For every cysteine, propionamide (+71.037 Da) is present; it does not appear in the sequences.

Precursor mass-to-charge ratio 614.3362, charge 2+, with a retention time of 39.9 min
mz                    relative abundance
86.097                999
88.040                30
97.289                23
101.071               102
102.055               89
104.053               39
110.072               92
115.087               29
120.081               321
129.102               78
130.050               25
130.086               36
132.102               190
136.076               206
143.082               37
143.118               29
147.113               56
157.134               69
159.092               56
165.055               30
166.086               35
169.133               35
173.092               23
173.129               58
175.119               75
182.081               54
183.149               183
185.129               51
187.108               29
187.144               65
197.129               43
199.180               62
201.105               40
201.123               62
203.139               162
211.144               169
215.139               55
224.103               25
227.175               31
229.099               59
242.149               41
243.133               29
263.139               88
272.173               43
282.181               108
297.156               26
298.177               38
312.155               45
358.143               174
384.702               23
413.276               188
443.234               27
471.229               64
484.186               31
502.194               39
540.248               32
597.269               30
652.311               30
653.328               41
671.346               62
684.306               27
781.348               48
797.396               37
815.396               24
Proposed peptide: GSPMEISLPIAL
Match probability: 80%
Not ruled out: something else (20%)
Neutral mass: 1226.658 Da
Annotation:
- imm. L/I, 86.10
- imm. E, 102.06
- imm. M, 104.05
- y(1), 132.10
- y(2)-18, 185.13
- y(2), 203.14
- b(3)-18, 224.10
- PIA internal, 282.18
- SLP internal, 298.18
- PME internal, 358.14
- y(4), 413.28
- PMEI internal, 471.23
- b(5)-18, 484.19
- b(5), 502.19
- b(6)-18, 597.27
- PMEISL internal, 671.35
- b(7)-18, 684.31
- b(8), 815.40

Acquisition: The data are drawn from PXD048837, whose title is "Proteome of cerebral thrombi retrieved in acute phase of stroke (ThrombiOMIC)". Sample organism: Homo sapiens. Digestion of the proteins employed trypsin. The measurements used Q Exactive as the mass spectrometer and HCD for fragmentation.